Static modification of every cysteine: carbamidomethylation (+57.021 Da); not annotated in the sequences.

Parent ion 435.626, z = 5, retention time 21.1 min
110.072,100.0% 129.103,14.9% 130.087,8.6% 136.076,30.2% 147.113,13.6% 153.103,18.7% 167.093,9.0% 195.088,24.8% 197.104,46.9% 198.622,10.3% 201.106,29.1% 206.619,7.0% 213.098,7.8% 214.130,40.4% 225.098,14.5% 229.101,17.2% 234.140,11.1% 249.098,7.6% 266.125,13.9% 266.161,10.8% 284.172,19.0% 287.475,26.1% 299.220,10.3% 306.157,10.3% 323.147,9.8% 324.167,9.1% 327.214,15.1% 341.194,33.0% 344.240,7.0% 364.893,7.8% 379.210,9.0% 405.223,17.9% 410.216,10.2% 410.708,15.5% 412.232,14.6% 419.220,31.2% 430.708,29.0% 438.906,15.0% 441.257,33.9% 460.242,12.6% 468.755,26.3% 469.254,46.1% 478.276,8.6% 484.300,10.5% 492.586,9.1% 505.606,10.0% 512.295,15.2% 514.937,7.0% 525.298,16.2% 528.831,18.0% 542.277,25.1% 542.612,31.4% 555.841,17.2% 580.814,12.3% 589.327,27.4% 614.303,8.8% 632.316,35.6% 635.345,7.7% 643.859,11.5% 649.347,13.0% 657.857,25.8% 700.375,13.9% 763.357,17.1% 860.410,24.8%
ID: GRINATSHVIQHPMYGAGHK
Estimated probability: 99%
Other possibilities: n/a
Modified residues: none
Molecular formula: C94H148N32O26S
Monoisotopic mass: 2173.0963 Da
Intensity explained: 80%
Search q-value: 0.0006
Taxon: Homo sapiens
Measured neutral mass: 2173.094 Da
Order not shown by the fragments: G1-R2, T6-S7
Fragment ions:
| m/z | ion |
|---|---|
| 110.07 | imm(H) |
| 197.10 | b2-NH3 |
| 469.25 | y5 |
| 214.13 | b2 |
| 632.32 | y6 |
| 441.26 | b4 |
| 341.19 | y3 |
| 419.22 | b8 2+ |
| 136.08 | imm(Y) |
| 201.11 | internal PM-CO |
| 430.71 | y8 2+ |
| 589.33 | b11 2+ |
| 468.76 | b9 2+ |
| 287.48 | y8 3+ |
| 657.86 | b12 2+ |
| 195.09 | internal GH |
| 860.41 | y8 |
| 284.17 | y2 |
| 229.10 | internal PM |
| 763.36 | y7 |
| 525.30 | b10 2+ |
| 410.71 | b8-NH3 2+ |
| 512.30 | b5 |
| 327.21 | b3 |
| 438.91 | b12 3+ |
| 129.10 | y1-H2O |
| 412.23 | y4 |
| 225.10 | internal SH |
| 266.13 | internal QH |
| 700.38 | b7 |
| 147.11 | y1 |
| 649.35 | b12-NH3 2+ |
| 460.24 | b9-NH3 2+ |
| 580.81 | b11-NH3 2+ |
| 266.16 | y2-H2O |
| 484.30 | a5 |
| 299.22 | a3 |
| 410.22 | b8-H2O 2+ |
| 323.15 | internal GAGH |
| 324.17 | y3-NH3 |
| 167.09 | internal GH-CO |
| 379.21 | internal IQH |
| 130.09 | y1-NH3 |
| 478.28 | internal HVIQ |
| 514.94 | b14 3+ |
| 206.62 | y4 2+ |

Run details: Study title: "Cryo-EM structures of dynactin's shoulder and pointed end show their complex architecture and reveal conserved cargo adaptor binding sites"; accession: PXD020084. Sample species: Homo sapiens. Experimental condition: run type: fraction series; material: purified dynactin complex from brain; treatment: BS3 crosslinking; dose: 1.5 mM BS3; time: 2 hours crosslinking at 4 °C; extract: strong cation exchange crosslink enrichment; fraction: SCX fractions 24-27. Enzyme used for proteolysis: trypsin. The instrument used was Orbitrap Fusion Lumos.